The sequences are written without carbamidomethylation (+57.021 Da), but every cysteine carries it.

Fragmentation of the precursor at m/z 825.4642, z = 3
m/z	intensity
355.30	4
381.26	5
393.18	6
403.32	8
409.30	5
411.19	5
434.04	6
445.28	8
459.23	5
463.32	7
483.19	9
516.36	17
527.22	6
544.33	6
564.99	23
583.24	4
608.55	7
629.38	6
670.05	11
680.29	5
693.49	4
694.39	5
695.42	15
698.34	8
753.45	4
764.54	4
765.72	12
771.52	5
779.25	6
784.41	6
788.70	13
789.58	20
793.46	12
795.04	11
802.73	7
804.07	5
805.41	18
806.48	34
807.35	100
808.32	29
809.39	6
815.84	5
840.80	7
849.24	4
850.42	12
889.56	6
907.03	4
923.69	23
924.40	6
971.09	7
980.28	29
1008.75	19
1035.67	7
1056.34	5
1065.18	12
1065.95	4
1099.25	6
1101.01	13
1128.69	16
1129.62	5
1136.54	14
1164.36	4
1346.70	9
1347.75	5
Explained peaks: 445.28 = y8++; 459.23 = y4; 516.36 = y5; 544.33 = b5; 564.99 = y11++; 629.38 = y6; 670.05 = y13++; 793.46 = b15++; 850.42 = b16++; 889.56 = y8; 923.69 = b17++; 980.28 = b18++; 1008.75 = b19++; 1035.67 = b9; 1065.18 = b20++; 1101.01 = b21++; 1128.69 = y11; 1129.62 = y11 13C; 1136.54 = b10; 1346.70 = b12; 1347.75 = b12 13C
Putative peptide: LM(+15.99)GLIEQYATPLPAAIFLGLAQK (very likely, 90%)
Mods: oxidation on M2; Elemental formula: C116H188N26O31S; Monoisotopic mass: 2473.3655 Da; Mass error: +2.1 ppm; Share of listed intensity explained: 37%; Neutral mass: 2473.371 Da; Residues the ladder does not order: L1-I5, E6-A9, P11-L12, P13-A15, Q22-K23

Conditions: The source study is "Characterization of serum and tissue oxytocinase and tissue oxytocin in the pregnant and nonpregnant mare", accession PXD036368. Organism: Equus caballus. Digestion was done with trypsin. Instrument of acquisition: Orbitrap Fusion. MS2 resolution: low (0.5 m/z tolerance).